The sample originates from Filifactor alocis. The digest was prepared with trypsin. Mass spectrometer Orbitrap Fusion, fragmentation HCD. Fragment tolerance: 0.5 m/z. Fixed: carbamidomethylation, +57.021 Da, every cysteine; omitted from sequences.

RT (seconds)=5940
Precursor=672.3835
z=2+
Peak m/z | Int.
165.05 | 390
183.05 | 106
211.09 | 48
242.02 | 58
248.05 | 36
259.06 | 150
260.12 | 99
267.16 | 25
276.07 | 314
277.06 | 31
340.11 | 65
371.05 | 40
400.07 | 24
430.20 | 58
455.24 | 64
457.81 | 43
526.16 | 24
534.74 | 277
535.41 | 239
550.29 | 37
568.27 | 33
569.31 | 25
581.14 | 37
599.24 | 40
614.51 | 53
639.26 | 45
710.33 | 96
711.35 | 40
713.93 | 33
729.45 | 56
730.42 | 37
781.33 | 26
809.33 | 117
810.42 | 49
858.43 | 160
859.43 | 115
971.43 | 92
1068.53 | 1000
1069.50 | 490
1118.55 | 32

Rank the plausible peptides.
FQPLEDLAAVLK 0.99

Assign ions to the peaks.
260.12: y2, 430.20: y4, 614.51: y6, 729.45: y7, 858.43: y8, 971.43: y9, 1068.53: y10, 534.74: y10^2, 276.07: b2, 259.06: b2-NH3, 248.05: a2, 1069.50: y10+i

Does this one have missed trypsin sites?
Zero missed sites.

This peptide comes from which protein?
Electron transfer flavoprotein FAD-binding domain protein (etfA, D6GPW9), residues 220 to 231.

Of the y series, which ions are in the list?
y2, y4, y6, y7, y8, y9 and y10.

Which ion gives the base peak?
The ion y10 accounts for m/z 1068.53: the last 10 residues (PLEDLAAVLK), charge 1+.